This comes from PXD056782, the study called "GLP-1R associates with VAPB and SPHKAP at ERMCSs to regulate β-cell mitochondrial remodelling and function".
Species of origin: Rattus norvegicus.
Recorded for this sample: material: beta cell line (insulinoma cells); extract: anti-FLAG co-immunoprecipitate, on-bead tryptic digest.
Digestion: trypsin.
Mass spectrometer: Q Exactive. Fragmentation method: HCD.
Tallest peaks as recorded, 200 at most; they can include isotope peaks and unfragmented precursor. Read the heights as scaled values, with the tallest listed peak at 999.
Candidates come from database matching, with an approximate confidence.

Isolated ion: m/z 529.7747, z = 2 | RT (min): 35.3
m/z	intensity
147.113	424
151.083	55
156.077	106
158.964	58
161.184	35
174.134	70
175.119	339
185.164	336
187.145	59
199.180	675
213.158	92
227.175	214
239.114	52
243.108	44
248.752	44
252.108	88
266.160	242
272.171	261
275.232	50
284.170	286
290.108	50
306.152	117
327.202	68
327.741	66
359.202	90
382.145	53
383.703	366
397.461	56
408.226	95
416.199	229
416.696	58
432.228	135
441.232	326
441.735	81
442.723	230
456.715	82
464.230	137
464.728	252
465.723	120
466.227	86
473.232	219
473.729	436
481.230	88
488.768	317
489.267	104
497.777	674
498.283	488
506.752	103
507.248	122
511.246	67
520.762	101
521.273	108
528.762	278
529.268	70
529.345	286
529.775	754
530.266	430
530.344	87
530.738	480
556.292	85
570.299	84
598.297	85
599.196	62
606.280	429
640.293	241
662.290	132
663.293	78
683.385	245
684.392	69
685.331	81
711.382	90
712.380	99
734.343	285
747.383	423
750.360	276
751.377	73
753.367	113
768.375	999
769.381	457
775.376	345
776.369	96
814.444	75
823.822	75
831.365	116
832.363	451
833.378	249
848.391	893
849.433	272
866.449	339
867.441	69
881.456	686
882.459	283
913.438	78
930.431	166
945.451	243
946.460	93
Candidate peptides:
#1 ILM(ox)EHIHK plus a sodium ion in place of a proton (+21.982 Da), site not determined (high)
Precursor neutral mass: 1057.535 Da
Identified fragments: 768.375 (y6-CH4SO); 529.775 (precursor^2); 881.456 (y7-CH4SO); 199.180 (a2); 497.777 (precursor-CH4SO^2); 498.283 (precursor-CH4SO^2+i); 769.381 (y6-CH4SO+i); 832.363 (y6); 147.113 (y1); 747.383 (a6); 775.376 (b6); 441.232 (y7-CH4SO^2); 284.170 (y2); 882.459 (y7-CH4SO+i); 464.728 (y7-NH3^2); 945.451 (y7); 266.160 (y2-H2O); 473.232 (y7^2); 227.175 (b2); 464.230 (y7-H2O^2); 662.290 (b5); 520.762 (precursor-H2O^2); 946.460 (y7+i); 711.382 (b6-CH4SO); 598.297 (b5-CH4SO); 456.715 (b7^2); 685.331 (y5); 441.735 (y7-CH4SO^2+i); 663.293 (b5+i)